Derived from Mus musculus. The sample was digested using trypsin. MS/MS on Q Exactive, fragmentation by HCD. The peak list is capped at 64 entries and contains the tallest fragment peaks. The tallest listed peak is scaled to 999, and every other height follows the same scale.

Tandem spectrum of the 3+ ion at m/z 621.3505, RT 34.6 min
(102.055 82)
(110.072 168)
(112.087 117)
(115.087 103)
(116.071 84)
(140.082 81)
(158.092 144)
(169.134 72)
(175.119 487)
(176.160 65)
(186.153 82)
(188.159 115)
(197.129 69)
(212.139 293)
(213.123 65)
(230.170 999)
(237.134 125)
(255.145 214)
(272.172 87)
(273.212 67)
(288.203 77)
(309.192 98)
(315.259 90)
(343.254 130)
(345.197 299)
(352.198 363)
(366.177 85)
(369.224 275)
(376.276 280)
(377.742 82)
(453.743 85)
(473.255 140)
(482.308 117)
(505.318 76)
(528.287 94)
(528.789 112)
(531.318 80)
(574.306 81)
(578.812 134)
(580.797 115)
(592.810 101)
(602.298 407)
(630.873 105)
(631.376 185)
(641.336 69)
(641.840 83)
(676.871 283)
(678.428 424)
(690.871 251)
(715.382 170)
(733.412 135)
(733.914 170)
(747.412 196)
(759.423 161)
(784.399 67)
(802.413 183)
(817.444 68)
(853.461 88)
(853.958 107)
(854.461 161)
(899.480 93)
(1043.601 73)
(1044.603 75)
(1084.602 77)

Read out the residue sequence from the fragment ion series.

The precursor appears at m/z 621.3505 with charge 3+; its neutral mass is 1861.030 Da.

y series read C-terminus first; origin at water plus a proton (19.018):
y1 175.119: +156.101 = R
y2 272.172: +97.053 = P
y3 369.224: +97.052 = P
y4 482.308: +113.084 = L/I
y6 678.428: +196.120 = a gap consistent with P + V
The gap from the last y ion to the whole peptide (MH+) is 1183.61, which corresponds to a gap (residues unknown)

b ladder (N-terminus first), start = proton (1.007):
b1 345.197: +344.190 = D with the terminal +229.16
b2 473.255: +128.058 = Q
b3 602.298: +129.043 = E
b4 715.382: +113.084 = L/I
b5 802.413: +87.031 = S

Joining the ladders at b 802.413 and y 678.428: 382.20 = a gap (residues unknown)

Sequence with mass gaps: (+229.16)-DQELS(382.20 Da)(196.120 Da)LPPR. Leu and Ile weigh the same, so both are written L.

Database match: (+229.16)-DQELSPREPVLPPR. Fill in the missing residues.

Gap 382.20 -> PRE (382.196)
Gap 196.120 -> PV (196.121)
Peptide mass: 1861.026 Da (calculated).

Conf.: 99%
Peak assignments: 175.119: y1, 272.172: y2, 369.224: y3, 482.308: y4, 678.428: y6, 630.873: y11++, 759.423: y13++, 345.197: b1, 473.255: b2, 602.298: b3, 715.382: b4, 802.413: b5, 528.287: b7++, 592.810: b8++, 641.336: b9++, 690.871: b10++, 747.412: b11++, 158.092: y1-NH3, 255.145: y2-NH3, 352.198: y3-NH3, 1043.601: y9-NH3, 784.399: b5-H2O, 574.306: a3, 169.134: int PV-CO, 197.129: int PV, 102.055: E immonium, 112.087: R-NH3 immonium, 230.170: cleaved tag, 528.789: b7++ iso1, 641.840: b9++ iso1, 1044.603: y9-NH3 iso1